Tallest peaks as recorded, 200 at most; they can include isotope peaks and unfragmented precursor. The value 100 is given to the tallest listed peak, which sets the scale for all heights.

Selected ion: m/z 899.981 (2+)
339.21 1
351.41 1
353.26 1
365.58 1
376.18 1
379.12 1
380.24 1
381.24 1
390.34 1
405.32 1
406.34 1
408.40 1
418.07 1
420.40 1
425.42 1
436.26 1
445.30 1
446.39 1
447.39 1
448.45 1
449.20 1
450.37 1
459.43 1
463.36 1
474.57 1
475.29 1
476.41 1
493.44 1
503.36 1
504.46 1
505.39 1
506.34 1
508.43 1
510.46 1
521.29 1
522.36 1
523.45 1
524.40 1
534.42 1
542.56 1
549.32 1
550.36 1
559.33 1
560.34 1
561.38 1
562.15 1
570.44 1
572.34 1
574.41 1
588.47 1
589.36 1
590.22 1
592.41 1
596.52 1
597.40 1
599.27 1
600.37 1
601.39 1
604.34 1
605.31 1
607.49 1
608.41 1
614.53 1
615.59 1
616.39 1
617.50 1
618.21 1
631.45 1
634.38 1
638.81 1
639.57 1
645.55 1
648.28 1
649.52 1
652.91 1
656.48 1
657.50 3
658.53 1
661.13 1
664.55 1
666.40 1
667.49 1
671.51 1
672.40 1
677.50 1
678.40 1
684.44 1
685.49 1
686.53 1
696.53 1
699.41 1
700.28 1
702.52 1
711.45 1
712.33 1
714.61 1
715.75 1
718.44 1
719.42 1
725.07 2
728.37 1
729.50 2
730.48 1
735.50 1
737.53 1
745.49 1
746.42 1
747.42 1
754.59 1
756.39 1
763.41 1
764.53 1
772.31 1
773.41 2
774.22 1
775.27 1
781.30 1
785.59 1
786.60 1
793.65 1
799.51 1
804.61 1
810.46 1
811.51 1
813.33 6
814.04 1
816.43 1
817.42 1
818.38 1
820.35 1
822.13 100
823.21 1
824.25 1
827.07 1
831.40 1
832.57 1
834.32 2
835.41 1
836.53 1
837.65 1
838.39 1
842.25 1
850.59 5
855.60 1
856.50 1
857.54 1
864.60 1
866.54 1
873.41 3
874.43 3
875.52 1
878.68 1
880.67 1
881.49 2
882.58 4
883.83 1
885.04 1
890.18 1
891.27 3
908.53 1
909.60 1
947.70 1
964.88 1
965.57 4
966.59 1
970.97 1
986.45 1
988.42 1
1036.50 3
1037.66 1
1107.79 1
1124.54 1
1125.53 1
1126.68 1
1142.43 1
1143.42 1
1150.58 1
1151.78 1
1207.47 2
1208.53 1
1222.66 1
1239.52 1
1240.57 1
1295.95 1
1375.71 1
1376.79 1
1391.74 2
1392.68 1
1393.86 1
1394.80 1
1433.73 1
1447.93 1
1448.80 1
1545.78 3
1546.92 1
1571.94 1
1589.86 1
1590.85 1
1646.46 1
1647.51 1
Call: VGPPGPSGNAGPPGPPGPVGK(+6.02)
Est. probability: 99%
Modified residues: a heavy SILAC label on K21 | Formula: C74[13C]6H125N23O24 | Calculated mass: 1797.9469 Da | Explained intensity: 57% | Cleavages seen: 8 of 20 | Stretches of unproven order: P6-N9, G11-G14, P15-K21
Peak labels: 657.50 (y7), 658.53 (y7 iso1), 725.07 (y17++), 822.13 (y19++), 850.59 (y20++), 873.41 (b11-H2O), 965.57 (y11), 966.59 (y11 iso1), 1036.50 (y12), 1037.66 (y12 iso1), 1391.74 (y16), 1392.68 (y16 iso1), 1545.78 (y18), 1546.92 (y18 iso1)

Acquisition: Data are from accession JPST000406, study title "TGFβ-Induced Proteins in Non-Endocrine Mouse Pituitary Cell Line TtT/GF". The material is from Mus musculus. The sample: strain: TtT/GF; material: cultured cells; silac mix: vehicle (light) and TGFβ (heavy); fraction: fraction 22. The proteins were cleaved with trypsin. The mass spectrometer used for acquisition was LTQ Orbitrap. Fragments were measured at unit resolution, so match them within 0.5 m/z.